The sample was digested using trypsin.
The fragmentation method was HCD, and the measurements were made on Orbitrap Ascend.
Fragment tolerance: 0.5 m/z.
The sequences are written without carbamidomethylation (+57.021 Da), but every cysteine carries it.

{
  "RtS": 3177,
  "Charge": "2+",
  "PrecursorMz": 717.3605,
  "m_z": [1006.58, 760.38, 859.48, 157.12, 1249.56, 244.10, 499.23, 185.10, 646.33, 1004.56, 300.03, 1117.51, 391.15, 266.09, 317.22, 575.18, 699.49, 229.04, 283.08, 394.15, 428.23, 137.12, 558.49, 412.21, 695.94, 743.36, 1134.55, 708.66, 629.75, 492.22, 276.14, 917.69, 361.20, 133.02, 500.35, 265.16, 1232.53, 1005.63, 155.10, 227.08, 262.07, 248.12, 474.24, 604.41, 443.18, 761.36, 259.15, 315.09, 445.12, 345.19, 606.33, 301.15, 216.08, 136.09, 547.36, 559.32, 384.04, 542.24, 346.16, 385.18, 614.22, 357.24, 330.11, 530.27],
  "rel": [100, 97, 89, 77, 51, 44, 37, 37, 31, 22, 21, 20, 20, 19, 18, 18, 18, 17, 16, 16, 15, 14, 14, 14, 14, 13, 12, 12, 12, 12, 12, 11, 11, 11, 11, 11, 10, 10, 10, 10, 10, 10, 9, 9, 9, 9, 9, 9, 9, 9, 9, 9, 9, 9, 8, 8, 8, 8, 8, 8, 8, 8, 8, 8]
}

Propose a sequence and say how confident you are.
ALDQFVNFSEQK[Label:13C(6)15N(2)]
Match confidence: confident, 99%
Competing matches: none

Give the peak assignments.
137.12 y1-H2O, 155.10 y1, 157.12 a2, 185.10 b2, 265.16 y2-H2O, 283.08 y2, 300.03 b3, 394.15 y3-H2O, 412.21 y3, 428.23 b4, 499.23 y4, 500.35 y4 isotope, 547.36 a5, 575.18 b5, 646.33 y5, 743.36 y6-NH3, 760.38 y6, 761.36 y6 isotope, 859.48 y7, 1006.58 y8, 1117.51 y9-NH3, 1134.55 y9, 1232.53 y10-NH3, 1249.56 y10

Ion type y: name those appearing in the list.
y1, y2, y3, y4, y5, y6, y7, y8, y9 and y10.

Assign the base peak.
m/z 1006.58: y8, the last 8 residues (FVNFSEQK), charge 1+.

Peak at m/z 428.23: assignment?
Identity of m/z 428.23: b4 - the first 4 residues (ALDQ), charge 1+.

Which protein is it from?
Structural maintenance of chromosomes protein 3 (SMC3, Q9UQE7), residues 986 to 997.